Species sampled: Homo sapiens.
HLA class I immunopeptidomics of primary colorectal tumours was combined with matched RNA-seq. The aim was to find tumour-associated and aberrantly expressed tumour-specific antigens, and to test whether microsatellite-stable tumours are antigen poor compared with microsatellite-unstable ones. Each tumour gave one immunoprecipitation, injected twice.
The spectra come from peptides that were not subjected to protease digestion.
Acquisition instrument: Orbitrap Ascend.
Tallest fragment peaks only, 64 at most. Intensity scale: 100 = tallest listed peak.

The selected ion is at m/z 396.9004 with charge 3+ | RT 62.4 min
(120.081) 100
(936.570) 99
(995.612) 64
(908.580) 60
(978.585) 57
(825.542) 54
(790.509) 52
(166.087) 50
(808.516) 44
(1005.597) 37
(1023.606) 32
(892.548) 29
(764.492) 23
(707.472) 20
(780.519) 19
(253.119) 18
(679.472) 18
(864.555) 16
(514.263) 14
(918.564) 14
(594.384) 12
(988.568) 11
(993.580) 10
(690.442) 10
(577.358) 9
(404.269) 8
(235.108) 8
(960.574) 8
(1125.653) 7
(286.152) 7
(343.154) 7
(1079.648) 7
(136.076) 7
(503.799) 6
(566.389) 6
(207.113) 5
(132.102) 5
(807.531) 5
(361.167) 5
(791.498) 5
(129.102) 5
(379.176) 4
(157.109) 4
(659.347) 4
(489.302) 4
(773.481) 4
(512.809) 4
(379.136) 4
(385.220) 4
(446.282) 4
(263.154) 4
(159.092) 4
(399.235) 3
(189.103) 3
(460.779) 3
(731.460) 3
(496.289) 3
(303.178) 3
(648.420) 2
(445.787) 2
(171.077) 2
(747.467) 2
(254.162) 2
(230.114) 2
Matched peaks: [(166.087, "y1"), (253.119, "y2"), (254.162, "b2"), (594.384, "b5"), (707.472, "b6"), (808.516, "b7"), (936.570, "b8"), (1023.606, "b9"), (235.108, "y2-18"), (577.358, "b5-17"), (690.442, "b6-17"), (790.509, "b7-18"), (918.564, "b8-18"), (1005.597, "b9-18"), (503.799, "b9-17^2"), (566.389, "a5"), (679.472, "a6"), (780.519, "a7"), (908.580, "a8"), (995.612, "a9"), (230.114, "internal-TQ"), (120.081, "immonium F")]
Rank 1: RPRIALTQSF (confident)
Mods: none | Monoisotopic mass: 1187.6775 Da | Error: +1.6 ppm | Share of listed intensity explained: 65% | Bonds covered: 6 of 9 | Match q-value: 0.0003 | Observed mass: 1187.679 Da | Stretches of unproven order: R1-P2, R3-A5